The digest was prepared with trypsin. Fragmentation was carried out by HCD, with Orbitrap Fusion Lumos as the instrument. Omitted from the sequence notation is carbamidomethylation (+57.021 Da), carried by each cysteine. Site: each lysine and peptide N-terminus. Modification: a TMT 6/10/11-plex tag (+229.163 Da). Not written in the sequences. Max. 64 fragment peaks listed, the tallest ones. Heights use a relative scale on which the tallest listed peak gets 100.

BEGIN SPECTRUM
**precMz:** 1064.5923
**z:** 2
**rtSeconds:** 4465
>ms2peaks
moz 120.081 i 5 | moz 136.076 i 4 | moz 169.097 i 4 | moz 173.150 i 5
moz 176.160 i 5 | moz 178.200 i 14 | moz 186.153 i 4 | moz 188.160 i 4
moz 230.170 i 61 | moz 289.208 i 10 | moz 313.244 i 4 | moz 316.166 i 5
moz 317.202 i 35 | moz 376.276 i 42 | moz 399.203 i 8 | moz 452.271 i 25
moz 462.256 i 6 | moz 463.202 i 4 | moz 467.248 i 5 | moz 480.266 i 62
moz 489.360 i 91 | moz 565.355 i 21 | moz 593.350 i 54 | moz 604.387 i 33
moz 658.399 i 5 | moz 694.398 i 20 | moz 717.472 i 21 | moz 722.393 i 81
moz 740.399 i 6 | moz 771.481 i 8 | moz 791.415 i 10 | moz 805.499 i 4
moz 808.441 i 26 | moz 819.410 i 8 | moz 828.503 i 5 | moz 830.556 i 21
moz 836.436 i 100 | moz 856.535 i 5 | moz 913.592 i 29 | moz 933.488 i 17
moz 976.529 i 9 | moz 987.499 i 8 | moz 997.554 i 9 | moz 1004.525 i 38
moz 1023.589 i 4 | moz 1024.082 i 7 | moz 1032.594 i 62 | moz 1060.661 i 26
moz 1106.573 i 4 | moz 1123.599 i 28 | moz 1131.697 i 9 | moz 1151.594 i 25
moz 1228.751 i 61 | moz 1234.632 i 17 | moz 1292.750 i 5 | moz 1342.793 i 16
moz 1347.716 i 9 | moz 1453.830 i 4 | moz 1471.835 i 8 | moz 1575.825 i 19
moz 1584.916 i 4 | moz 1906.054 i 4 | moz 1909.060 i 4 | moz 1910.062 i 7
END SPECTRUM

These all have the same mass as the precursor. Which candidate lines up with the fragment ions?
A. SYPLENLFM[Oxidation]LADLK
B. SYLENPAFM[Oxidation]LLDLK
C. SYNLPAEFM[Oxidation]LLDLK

B.

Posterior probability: 99%
Peak annotations:
mz,ion
120.08,imm. F
136.08,imm. Y
169.10,PA internal
230.17,tag ion
289.21,a1
316.17,PAF internal
317.20,b1
376.28,y1
452.27,a2
462.26,b2-18
463.20,PAFM[Oxidation] internal
480.27,b2
489.36,y2
565.36,a3
593.35,b3
604.39,y3
694.40,a4
717.47,y4
722.39,b4
808.44,a5
819.41,b5-17
830.56,y5
836.44,b5
913.59,y6-64
933.49,b6
976.53,a7
987.50,b7-17
1004.53,b7
1032.59,parent-64(2+)
1060.66,y7-64
1123.60,a8
1131.70,y8-64
1151.59,b8
1228.75,y9-64
1234.63,b9-64
1292.75,y9
1342.79,y10-64
1347.72,b10-64
1471.84,y11-64
1575.83,b12-64
1584.92,y12-64